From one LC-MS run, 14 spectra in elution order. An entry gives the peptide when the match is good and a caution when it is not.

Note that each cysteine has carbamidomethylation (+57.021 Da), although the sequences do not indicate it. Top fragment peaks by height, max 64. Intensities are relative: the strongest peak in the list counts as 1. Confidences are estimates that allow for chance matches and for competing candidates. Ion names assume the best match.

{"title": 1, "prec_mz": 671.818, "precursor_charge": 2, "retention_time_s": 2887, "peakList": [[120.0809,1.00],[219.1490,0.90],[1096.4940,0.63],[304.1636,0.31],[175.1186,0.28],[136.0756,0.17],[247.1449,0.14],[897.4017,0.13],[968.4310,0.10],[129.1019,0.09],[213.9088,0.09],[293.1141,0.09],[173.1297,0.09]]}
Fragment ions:
- 175.1186: y1
- 897.4017: y7
- 968.4310: y8
- 1096.4940: y10
- 247.1449: b2
- 304.1636: b3
- 219.1490: a2
- 120.0809: imm(F)
- 136.0756: imm(Y)
First choice: FVGAASN[Deamidated]YIDER
How sure: likely, 80%

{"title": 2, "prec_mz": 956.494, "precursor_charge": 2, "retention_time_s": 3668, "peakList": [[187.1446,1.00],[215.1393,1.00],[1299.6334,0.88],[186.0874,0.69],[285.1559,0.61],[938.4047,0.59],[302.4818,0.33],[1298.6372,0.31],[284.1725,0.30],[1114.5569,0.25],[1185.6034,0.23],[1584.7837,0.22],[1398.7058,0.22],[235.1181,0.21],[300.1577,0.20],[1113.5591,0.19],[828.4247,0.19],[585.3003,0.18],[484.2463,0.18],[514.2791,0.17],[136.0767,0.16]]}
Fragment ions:
- 284.1725: y2
- 585.3003: y5
- 828.4247: y8
- 1113.5591: y11
- 1298.6372: y13
- 215.1393: b2
- 187.1446: a2
- 186.0874: internal NA
- 285.1559: internal AVN
- 300.1577: internal IDA
- 1114.5569: y11 isotope
- 1299.6334: y13 isotope
First choice: TIIDAVNAGDLATATAEHK selected as M+1
How sure: very likely, 85%

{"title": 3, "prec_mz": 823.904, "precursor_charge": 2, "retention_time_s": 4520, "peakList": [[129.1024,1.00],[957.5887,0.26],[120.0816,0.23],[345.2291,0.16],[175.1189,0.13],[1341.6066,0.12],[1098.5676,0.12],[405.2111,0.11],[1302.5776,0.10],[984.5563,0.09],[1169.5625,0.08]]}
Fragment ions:
- 175.1189: y1
- 405.2111: y3
- 120.0816: imm(F)
First choice: KIGDLFASFM[Oxidation]DTER selected as M+1
How sure: toss-up, 60%

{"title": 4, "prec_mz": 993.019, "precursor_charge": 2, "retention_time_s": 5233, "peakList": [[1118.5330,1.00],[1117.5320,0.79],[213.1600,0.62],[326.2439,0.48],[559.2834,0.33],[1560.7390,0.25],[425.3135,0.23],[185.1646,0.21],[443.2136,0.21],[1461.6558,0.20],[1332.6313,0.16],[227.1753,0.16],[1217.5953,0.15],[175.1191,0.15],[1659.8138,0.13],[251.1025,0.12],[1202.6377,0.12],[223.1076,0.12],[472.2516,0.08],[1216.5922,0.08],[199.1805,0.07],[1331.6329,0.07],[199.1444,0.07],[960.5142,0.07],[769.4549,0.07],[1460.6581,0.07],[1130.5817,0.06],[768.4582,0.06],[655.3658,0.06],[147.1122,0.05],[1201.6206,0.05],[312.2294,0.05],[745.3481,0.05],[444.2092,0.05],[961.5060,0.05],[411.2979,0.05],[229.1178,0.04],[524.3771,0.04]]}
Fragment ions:
- 175.1191: y1
- 472.2516: y4
- 559.2834: y5
- 745.3481: y7
- 1118.5330: y10
- 1217.5953: y11
- 1332.6313: y12
- 1461.6558: y13
- 1560.7390: y14
- 1659.8138: y15
- 213.1600: b2
- 326.2439: b3
- 425.3135: b4
- 524.3771: b5
- 768.4582: b7
- 185.1646: a2
- 199.1444: internal VV
- 199.1805: internal LI-CO
- 227.1753: internal LI
- 229.1178: internal VE
- 312.2294: internal IVV
- 443.2136: internal VVED
First choice: VLIVVEDVPQ[Deamidated]FADSPAER
How sure: very likely, 85%

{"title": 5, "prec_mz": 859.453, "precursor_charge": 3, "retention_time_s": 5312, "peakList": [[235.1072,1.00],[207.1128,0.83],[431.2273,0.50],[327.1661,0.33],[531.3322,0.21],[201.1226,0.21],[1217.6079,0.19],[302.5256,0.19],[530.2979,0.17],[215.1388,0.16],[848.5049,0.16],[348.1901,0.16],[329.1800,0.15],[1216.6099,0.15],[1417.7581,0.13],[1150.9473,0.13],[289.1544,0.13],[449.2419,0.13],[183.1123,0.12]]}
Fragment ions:
- 531.3322: y4
- 235.1072: b2
- 348.1901: b3
- 449.2419: b4
- 431.2273: b4-H2O
- 530.2979: b5-H2O
- 207.1128: a2
- 183.1123: internal TV-H2O
- 201.1226: internal TV
- 215.1388: internal LT
- 329.1800: internal TVQ
First choice: SFLTVQVLSTDGPEDELVDTVRR
How sure: long shot, 25%
Other possibilities: SFLTVQALSTDGPQEELIDTVRR selected as M+1 (long shot, 15%); SFLTVQVLSTDGPQDELVDTVRR selected as M+1 (long shot, 15%)
The fragments do not clearly separate these candidates.

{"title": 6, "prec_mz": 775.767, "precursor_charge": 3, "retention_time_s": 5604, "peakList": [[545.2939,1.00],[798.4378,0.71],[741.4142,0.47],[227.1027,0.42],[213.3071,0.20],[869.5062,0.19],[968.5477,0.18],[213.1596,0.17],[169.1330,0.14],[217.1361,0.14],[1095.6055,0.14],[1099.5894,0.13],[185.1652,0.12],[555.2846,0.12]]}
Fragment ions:
- 545.2939: y5
- 741.4142: y7
- 798.4378: y8
- 968.5477: y10
- 213.1596: b2
- 869.5062: b10
- 1095.6055: b12
- 185.1652: a2
- 227.1027: internal PE
First choice: IVVGTSAGLAPEIM[Oxidation]GLGPVPATEK selected as M+2
How sure: very likely, 90%

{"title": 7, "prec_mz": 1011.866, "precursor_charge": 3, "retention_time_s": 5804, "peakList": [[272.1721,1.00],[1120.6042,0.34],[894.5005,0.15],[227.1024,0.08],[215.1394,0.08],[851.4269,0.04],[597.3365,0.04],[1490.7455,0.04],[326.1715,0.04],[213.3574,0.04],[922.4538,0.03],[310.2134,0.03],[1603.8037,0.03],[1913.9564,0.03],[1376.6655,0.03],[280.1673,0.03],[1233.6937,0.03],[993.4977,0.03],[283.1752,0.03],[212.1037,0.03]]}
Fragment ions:
- 272.1721: y2
- 597.3365: y5
- 894.5005: y8
- 1120.6042: y10
- 1233.6937: y11
- 1376.6655: b13
- 1603.8037: b16
- 326.1715: b3-H2O
- 215.1394: a2
- 212.1037: internal GGP
- 227.1024: internal PE
- 310.2134: internal PVL
First choice: ELTPGAWIHGENALGGPVLPEPTVPLDPR selected as M+1
How sure: very likely, 90%

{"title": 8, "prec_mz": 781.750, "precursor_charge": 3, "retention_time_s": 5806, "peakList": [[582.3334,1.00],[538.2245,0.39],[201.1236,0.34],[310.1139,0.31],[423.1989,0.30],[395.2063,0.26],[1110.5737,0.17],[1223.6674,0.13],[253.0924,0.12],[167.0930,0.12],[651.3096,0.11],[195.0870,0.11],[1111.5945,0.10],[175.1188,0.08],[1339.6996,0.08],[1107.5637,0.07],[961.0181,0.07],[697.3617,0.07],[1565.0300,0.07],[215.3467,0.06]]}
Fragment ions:
- 175.1188: y1
- 582.3334: y6
- 697.3617: y7
- 423.1989: b4
- 538.2245: b5
- 651.3096: b6
- 201.1236: a2
- 395.2063: a4
- 167.0930: internal GH-CO
- 195.0870: internal GH
- 253.0924: internal HD
- 310.1139: internal GHD
First choice: DLGHDIPMLLLVGRDDPVGGPR selected as M+1
How sure: very likely, 90%

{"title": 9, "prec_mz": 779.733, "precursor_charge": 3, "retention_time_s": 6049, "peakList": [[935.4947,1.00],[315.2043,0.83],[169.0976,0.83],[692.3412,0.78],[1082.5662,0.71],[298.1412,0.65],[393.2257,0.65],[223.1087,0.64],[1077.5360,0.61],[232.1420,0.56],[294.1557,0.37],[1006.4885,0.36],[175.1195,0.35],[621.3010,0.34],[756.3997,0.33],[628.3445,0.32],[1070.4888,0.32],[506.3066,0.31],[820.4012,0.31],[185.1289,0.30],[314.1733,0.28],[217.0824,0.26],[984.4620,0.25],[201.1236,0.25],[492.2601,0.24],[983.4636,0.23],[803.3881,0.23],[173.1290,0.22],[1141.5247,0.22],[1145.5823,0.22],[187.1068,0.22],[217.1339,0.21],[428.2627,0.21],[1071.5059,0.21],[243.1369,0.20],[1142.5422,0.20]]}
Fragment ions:
- 175.1195: y1
- 232.1420: y2
- 492.2601: y4
- 621.3010: y5
- 692.3412: y6
- 820.4012: y7
- 983.4636: y8
- 1070.4888: y9
- 1141.5247: y10
- 294.1557: b3
- 393.2257: b4
- 506.3066: b5
- 935.4947: b9
- 1082.5662: b10
- 428.2627: y4-CH4SO
- 628.3445: y6-CH4SO
- 756.3997: y7-CH4SO
- 1077.5360: y10-CH4SO
- 173.1290: internal TV-CO
- 185.1289: internal LA
- 201.1236: internal TV
- 314.1733: internal AEL
- 984.4620: y8 isotope
First choice: GVHVITVNDFLASYQAELM[Oxidation]GR selected as M+1
How sure: near certain, 99%

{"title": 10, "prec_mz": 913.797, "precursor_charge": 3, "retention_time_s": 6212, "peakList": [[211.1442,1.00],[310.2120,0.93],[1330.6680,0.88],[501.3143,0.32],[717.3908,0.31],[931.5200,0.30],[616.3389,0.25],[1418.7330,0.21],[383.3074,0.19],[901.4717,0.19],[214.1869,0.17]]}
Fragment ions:
- 501.3143: y5
- 616.3389: y6
- 717.3908: y7
- 931.5200: y9
- 901.4717: b7
First choice: FLQHFDLLTYEAGAEATLTDGVAVR selected as M+2
How sure: toss-up, 50%
Other possibilities: FLQ[Deamidated]HFDLLTYEAGAEATLTDGVAVR selected as M+1 (long shot, 5%)
Either deamidation, or the instrument picked a heavier isotope.

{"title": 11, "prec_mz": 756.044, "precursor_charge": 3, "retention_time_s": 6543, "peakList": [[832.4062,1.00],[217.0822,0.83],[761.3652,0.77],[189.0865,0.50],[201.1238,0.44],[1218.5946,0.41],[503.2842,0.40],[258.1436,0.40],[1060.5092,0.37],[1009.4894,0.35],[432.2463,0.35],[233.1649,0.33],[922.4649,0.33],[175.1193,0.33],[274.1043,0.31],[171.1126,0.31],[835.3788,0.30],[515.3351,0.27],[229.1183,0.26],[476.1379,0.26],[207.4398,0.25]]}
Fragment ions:
- 432.2463: y4
- 503.2842: y5
- 761.3652: y7
- 832.4062: y8
- 1060.5092: y10
- 1218.5946: y12
- 217.0822: b2
- 835.3788: b8
- 258.1436: y2-H2O
- 189.0865: a2
- 171.1126: internal VA
- 201.1238: internal VE-CO
- 229.1183: internal VE
- 274.1043: internal SAD
First choice: SEYGVAVEIVSADLAEEAGVEK selected as M+1
How sure: very likely, 90%

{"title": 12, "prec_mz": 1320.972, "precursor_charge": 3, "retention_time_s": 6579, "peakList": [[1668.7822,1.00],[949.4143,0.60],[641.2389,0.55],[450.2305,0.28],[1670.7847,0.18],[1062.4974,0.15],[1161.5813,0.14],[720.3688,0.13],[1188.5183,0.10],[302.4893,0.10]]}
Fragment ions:
- 450.2305: y4
- 949.4143: y9
- 1062.4974: y10
- 1161.5813: y11
- 1668.7822: y16
- 641.2389: b5
- 1188.5183: b10
First choice: MEQHDPFGFVGLTYDDVLLLPGHTDVIPSEADTSSR selected as M+2
How sure: toss-up, 60%

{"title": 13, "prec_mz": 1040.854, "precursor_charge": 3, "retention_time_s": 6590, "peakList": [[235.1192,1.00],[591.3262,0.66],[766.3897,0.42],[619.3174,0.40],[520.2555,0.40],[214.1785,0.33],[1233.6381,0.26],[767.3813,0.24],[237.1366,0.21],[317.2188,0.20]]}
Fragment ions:
- 317.2188: y3
- 520.2555: b5
- 619.3174: b6
- 766.3897: b7
- 591.3262: a6
First choice: VDAPHVFPMAGPPMFLRDELFDFNGLGK selected as M+3
How sure: toss-up, 50%

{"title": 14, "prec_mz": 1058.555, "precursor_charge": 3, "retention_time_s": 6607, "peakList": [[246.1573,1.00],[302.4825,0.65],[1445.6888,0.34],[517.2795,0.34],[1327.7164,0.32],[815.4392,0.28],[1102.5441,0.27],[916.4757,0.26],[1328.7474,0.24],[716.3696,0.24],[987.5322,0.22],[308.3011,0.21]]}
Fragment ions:
- 246.1573: y2
- 517.2795: y5
- 716.3696: y7
- 815.4392: y8
- 916.4757: y9
- 987.5322: y10
- 1102.5441: y11
- 1445.6888: y14
- 1327.7164: b13
First choice: KVALELGGSDPFIVLSTDDLDATVQAGVDAR selected as M+1
How sure: very likely, 90%

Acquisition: The origin of the sample is Microbacterium sp. Conditions of this sample: strain: HG3. For digestion, trypsin was used. Measurements were performed with Q Exactive HF as the instrument.